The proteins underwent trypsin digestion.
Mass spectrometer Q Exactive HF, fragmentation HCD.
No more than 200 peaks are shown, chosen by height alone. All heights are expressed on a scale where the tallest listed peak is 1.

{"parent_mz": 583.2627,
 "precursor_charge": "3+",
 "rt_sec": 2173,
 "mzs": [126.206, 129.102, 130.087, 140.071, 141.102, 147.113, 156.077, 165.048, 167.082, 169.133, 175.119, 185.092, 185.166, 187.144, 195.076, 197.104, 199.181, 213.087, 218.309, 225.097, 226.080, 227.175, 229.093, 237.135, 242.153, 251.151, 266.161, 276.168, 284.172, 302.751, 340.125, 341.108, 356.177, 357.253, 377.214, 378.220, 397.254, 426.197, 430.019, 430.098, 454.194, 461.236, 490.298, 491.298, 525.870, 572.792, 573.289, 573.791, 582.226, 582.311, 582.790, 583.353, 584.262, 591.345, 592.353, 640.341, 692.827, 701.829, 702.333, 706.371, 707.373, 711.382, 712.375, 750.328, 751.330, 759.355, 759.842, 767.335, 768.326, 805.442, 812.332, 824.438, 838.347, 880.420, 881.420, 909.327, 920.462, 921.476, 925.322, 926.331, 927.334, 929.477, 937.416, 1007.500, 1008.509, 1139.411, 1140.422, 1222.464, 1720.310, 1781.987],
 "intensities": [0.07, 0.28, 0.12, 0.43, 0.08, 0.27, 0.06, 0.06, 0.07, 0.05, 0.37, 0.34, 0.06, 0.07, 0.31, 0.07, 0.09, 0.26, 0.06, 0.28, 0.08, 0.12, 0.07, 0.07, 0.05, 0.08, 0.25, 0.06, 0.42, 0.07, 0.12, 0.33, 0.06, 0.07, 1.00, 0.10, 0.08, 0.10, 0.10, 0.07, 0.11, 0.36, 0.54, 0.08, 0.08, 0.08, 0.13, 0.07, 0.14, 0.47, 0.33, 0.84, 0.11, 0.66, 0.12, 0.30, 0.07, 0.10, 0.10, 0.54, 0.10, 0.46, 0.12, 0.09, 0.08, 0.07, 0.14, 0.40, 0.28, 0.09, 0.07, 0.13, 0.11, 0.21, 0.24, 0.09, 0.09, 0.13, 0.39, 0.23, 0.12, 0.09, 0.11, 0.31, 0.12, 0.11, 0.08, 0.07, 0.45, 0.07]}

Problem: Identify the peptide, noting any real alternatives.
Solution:
1) ETDGNSHSDVDTLTTR [0.99]

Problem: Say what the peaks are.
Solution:
175.12: y1
276.17: y2
377.21: y3
490.30: y4
591.35: y5
706.37: y6
805.44: y7
920.46: y8
1007.50: y9
701.83: y13²⁺
692.83: y13-H2O²⁺
213.09: b2-H2O
925.32: b9-H2O
1139.41: b11-H2O
340.13: internal HSD
378.22: y3 M+1
491.30: y4 M+1
592.35: y5 M+1
702.33: y13²⁺ M+1
707.37: y6 M+1
926.33: b9-H2O M+1
927.33: b9-H2O M+2
1008.51: y9 M+1
1140.42: b11-H2O M+1

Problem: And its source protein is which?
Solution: Protein transport protein Sec31A (Sec31, A0A0B4LEZ1), residues 485 to 500.

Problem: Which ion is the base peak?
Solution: m/z 377.214 is y3: the last 3 residues (TTR), charge 1+.